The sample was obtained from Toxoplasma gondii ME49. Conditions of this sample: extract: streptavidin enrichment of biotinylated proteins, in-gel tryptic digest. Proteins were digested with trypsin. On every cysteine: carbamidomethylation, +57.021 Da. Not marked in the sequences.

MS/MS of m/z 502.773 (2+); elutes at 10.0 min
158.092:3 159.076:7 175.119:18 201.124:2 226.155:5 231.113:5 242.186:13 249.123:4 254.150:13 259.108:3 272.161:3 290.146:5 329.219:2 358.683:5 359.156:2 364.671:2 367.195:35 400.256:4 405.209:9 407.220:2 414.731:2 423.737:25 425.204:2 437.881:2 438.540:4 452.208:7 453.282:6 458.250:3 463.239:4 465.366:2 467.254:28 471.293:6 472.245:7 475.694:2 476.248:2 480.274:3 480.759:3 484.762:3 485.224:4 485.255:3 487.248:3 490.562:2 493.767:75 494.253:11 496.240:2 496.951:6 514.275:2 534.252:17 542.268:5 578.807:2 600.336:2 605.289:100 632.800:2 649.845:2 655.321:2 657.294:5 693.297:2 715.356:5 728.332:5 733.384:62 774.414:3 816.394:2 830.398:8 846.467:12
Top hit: ASLKAETER (confidence 99%)
Modified residues: none; Formula: C41H73N13O16; Bond coverage: 7 of 8; From protein: Uncharacterized protein (TGME49_230340, S8GB40); Taxon: Toxoplasma gondii; Measured neutral mass: 1003.531 Da; Order taken from the database: T7-E8
What each peak is: 175.119 y(1) | 405.209 y(3) | 534.252 y(4) | 605.289 y(5) | 733.384 y(6) | 367.195 y(6)(2+) | 846.467 y(7) | 423.737 y(7)(2+) | 467.254 y(8)(2+) | 159.076 b(2) | 272.161 b(3) | 400.256 b(4) | 471.293 b(5) | 600.336 b(6) | 158.092 y(1)-NH3 | 358.683 y(6)-NH3(2+) | 414.731 y(7)-H2O(2+) | 458.250 y(8)-H2O(2+) | 254.150 b(3)-H2O | 453.282 b(5)-H2O | 493.767 p-H2O(2+) | 201.124 SL internal | 242.186 LK internal | 329.219 SLK internal